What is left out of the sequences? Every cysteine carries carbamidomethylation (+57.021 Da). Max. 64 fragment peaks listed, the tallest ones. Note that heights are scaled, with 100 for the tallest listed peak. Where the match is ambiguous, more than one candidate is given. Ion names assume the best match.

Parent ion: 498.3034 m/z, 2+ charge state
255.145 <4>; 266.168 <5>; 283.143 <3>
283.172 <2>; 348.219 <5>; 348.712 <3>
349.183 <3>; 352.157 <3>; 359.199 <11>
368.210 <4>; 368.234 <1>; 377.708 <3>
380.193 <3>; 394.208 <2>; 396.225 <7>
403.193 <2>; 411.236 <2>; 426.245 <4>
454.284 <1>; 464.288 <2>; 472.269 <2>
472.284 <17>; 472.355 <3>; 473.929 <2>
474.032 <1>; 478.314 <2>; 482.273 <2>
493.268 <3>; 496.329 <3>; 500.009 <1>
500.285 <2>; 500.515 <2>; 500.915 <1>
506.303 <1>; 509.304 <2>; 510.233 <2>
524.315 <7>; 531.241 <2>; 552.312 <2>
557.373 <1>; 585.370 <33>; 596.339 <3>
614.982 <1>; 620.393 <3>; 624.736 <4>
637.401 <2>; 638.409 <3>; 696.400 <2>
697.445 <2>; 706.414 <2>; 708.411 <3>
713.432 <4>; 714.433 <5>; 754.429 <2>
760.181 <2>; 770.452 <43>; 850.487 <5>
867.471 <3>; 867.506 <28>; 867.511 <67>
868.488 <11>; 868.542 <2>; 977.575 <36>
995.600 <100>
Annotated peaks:
359.199 y3 +SPR
472.284 y4 +I
585.370 y5 +I
713.432 y6 +Q
770.452 y7 +G
867.506 y8 +P
283.172 b3 +KPG
411.236 b4 +Q
524.315 b5 +I
637.401 b6 +I
255.145 y2-NH3
454.284 y4-H2O
696.400 y6-NH3
348.219 y6-H2O^2+
348.712 y6-NH3^2+
850.487 y8-NH3
394.208 b4-NH3
506.303 b5-H2O
706.414 b7-H2O
995.600 precursor
396.225 int(PGQI)
509.304 int(PGQII)
596.339 int(PGQIIS)
Interpretation: KPGQIISPR
P(correct): 99%
Other possibilities: n/a
Modifications: none; Calculated mass: 994.5924 Da; Organism: Flavobacterium johnsoniae; Observed mass: 994.592 Da; Peptide ends: one end was not made by the enzyme; Residues the ladder does not order: S7-R9

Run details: The sample was sourced from Flavobacterium johnsoniae. Recorded for this sample: medium: CYE medium. Protein cleavage by trypsin. Which instrument? timsTOF Pro.